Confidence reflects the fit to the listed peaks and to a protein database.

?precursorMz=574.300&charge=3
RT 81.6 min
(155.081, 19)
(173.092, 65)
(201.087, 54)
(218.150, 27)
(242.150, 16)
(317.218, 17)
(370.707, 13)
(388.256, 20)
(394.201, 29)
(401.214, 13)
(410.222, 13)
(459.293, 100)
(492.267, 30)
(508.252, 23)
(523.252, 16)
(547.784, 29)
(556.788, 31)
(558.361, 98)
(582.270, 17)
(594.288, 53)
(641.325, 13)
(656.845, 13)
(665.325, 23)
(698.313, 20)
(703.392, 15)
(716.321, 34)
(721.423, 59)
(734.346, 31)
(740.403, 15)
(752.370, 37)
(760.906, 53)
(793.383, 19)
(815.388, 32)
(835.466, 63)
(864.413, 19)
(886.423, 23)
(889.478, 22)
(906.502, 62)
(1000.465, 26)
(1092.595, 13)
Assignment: AEDGKQSVANYVAAVAK (prob. 99%)
Modifications: none
Monoisotopic mass: 1719.8792 Da
Explained intensity: 70%
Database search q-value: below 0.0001
Protein: Elongation factor Ts (tsf, C0D9G5)
Taxon: [Clostridium] asparagiforme
Residues whose order the peaks leave open: A1-E2, G4-Q6, A16-K17
What each peak is:
m/z 218.15: y_2
m/z 317.22: y_3
m/z 388.26: y_4
m/z 459.29: y_5
m/z 558.36: y_6
m/z 721.42: y_7
m/z 835.47: y_8
m/z 906.50: y_9
m/z 1092.60: y_11
m/z 703.39: y_14^2
m/z 760.91: y_15^2
m/z 201.09: b_2
m/z 716.32: b_7
m/z 815.39: b_8
m/z 886.42: b_9
m/z 1000.47: b_10
m/z 582.27: b_11^2
m/z 752.37: b_15^2
m/z 889.48: y_9-17
m/z 698.31: b_7-18
m/z 173.09: a_2
m/z 242.15: int. VAA
m/z 401.21: int. GKQS

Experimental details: Conditions of this sample: material: cell lysate; treatment: vehicle (DMSO); time: 4 h. Cleaved with trypsin. Spectra were acquired on Orbitrap Fusion.